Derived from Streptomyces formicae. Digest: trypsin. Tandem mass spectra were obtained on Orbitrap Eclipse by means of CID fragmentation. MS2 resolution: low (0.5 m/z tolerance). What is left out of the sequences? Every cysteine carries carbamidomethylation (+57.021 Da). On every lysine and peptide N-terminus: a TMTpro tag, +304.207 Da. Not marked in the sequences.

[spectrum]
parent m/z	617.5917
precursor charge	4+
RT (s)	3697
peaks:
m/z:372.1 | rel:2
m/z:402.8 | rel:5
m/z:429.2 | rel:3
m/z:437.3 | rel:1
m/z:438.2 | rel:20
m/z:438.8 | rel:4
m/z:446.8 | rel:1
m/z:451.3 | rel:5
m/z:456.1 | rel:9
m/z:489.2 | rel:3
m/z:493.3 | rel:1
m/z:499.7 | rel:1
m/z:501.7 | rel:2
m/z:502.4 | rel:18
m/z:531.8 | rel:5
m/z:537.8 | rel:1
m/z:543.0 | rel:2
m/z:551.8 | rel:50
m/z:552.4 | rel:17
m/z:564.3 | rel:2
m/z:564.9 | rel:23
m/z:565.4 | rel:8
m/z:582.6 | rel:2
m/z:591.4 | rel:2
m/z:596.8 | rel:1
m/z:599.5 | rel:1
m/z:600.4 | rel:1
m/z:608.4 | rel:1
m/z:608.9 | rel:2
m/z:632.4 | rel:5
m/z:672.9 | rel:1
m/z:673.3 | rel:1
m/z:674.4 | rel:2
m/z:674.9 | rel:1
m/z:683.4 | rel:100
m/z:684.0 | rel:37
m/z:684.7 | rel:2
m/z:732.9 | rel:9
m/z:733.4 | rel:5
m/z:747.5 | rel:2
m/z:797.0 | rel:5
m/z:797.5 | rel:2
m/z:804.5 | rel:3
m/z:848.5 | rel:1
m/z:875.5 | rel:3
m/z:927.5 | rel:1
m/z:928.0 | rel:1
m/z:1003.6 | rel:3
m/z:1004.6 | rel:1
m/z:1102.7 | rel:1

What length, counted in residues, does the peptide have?
The peptide is 17 residues long.

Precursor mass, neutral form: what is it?
From (m/z − 1.00728) × 4 we get 2466.338 Da.

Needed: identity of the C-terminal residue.
K (lysine).

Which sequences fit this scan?
1. DLVDGAQVPNRPATDYK (confident)

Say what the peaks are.
* 402.8 = b5(2+)
* 438.2 = b6(2+)
* 451.3 = y1
* 456.1 = y9(3+)
* 502.4 = b7(2+)
* 531.8 = y11(3+)
* 543.0 = b8-H2O(2+)
* 551.8 = b8(2+)
* 632.4 = b3
* 674.4 = y9-H2O(2+)
* 683.4 = y9(2+)
* 732.9 = y10(2+)
* 747.5 = b4
* 797.0 = y11(2+)
* 804.5 = b5
* 875.5 = b6
* 1003.6 = b7
* 1004.6 = b7 iso1

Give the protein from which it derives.
Sulfurtransferase (KY5_3789c, A0A291QBE7), residues 122 to 138.

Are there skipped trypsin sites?
Count: 0.